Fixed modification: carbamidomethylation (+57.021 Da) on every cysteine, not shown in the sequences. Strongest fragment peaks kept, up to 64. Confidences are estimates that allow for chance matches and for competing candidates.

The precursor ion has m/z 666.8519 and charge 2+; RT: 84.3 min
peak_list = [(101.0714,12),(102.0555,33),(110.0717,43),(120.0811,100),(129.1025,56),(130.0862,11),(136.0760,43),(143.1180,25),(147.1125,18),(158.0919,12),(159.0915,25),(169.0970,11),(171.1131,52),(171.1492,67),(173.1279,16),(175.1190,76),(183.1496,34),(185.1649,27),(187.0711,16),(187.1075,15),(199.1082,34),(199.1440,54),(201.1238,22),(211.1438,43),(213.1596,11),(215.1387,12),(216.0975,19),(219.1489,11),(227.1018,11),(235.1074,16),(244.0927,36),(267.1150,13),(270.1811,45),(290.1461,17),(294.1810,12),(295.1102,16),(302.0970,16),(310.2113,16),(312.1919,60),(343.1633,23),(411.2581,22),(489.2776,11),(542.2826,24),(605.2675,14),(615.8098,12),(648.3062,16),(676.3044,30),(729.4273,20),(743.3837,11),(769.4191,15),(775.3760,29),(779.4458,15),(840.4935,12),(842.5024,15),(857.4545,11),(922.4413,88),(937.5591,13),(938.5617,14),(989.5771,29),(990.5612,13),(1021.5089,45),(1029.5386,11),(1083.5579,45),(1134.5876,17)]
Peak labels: {"y(1) +R": 175.1190, "y(2) +D": 290.1461, "y(4) +WE": 605.2675, "y(5) +A": 676.3044, "y(6) +V": 775.3760, "y(7) +F": 922.4413, "y(8) +V": 1021.5089, "y(9) +L": 1134.5876, "b(2) +TP": 199.1082, "b(3) +L": 312.1919, "b(4) +V": 411.2581, "y(1)-NH3": 158.0919, "b(3)-H2O": 294.1810, "a(2)": 171.1131, "int. PLV": 310.2113, "E immonium": 102.0555, "F immonium": 120.0811, "W immonium": 159.0915}
First choice: TPLVFVAWEDR
Conf.: 0.99
Modifications: none; Formula: C63H93N15O17; Monoisotopic mass: 1331.6874 Da; Matched intensity: 40%; Cleavages seen: 8 of 10; Species: Myxococcus xanthus; Precursor neutral mass: 1331.689 Da

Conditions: The specimen is from Myxococcus xanthus DK 1622. The sample: strain: DK1622 derivative. The protease used was trypsin. Which instrument? Q Exactive.